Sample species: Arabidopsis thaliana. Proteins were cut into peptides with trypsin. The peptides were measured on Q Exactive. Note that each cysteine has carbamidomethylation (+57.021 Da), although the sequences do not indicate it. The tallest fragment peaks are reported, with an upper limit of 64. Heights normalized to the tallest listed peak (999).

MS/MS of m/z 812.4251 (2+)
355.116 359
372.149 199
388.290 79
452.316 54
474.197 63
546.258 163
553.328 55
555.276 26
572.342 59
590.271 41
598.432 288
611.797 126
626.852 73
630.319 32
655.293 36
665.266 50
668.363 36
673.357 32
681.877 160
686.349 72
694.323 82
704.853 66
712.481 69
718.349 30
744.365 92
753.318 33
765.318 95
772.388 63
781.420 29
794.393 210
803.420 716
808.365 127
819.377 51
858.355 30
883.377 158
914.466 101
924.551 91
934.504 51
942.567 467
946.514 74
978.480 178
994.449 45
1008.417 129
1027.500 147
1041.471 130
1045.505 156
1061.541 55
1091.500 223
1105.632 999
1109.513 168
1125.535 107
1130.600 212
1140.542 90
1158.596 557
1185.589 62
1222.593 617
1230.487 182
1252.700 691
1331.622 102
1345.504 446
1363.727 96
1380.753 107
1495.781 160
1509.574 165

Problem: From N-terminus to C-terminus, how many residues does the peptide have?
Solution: Its length is 13 residues.

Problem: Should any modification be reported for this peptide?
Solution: None to report.

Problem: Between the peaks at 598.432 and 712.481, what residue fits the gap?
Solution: The gap comes to 114.049. The residue that fits is asparagine (N), residue mass 114.043.

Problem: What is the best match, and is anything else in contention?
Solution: QDQFYETNPLLKK (0.99)

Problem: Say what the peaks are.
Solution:
372.15	b3
388.29	y3
598.43	y5
626.85	y10²⁺
665.27	b5-NH3
681.88	y11-H2O²⁺
712.48	y6
803.42	parent-H2O²⁺
924.55	y8-H2O
942.57	y8
1008.42	b8-H2O
1105.63	y9
1252.70	y10
1331.62	b11-H2O
1363.73	y11-NH3
1380.75	y11
1495.78	y12